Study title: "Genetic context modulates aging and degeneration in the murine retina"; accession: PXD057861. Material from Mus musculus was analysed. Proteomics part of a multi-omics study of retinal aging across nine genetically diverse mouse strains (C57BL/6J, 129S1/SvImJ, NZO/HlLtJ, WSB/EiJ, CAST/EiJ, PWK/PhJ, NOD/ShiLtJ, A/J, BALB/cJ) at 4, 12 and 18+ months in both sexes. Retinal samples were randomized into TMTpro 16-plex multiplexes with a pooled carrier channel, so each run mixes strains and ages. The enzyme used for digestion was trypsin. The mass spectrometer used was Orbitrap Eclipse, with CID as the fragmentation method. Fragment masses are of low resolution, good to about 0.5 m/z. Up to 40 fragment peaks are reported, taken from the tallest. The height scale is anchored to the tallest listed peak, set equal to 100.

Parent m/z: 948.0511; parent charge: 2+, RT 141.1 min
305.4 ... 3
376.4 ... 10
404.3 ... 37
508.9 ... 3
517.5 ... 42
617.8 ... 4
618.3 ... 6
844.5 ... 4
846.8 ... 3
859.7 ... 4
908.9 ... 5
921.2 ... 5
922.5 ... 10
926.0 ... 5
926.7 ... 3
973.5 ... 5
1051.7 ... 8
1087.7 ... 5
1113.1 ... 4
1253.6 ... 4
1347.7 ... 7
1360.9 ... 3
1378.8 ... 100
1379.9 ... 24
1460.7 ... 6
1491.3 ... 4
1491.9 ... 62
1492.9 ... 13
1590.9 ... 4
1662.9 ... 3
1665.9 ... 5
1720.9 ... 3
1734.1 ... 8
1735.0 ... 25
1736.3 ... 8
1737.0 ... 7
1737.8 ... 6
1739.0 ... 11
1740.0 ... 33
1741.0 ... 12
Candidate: (tmtpro)-VLPTEENFLLLFR [very high, 99%]
Modified residues: a TMTpro tag on the N-terminus; Calculated monoisotopic mass: 1894.0889 Da; Cleavages seen: 8 of 12; Peptide ends: one end was not made by the enzyme; Order taken from the database: P3-E5, F8-L9, L11-F12
Annotated peaks:
922.5 → y7
1051.7 → y8
1378.8 → y11
1491.9 → y12
404.3 → b1
517.5 → b2
844.5 → b5
973.5 → b6
1087.7 → b7
1347.7 → b9
1460.7 → b10
1720.9 → b12
1360.9 → y11-H2O
376.4 → a1
1379.9 → y11 isotope
1492.9 → y12 isotope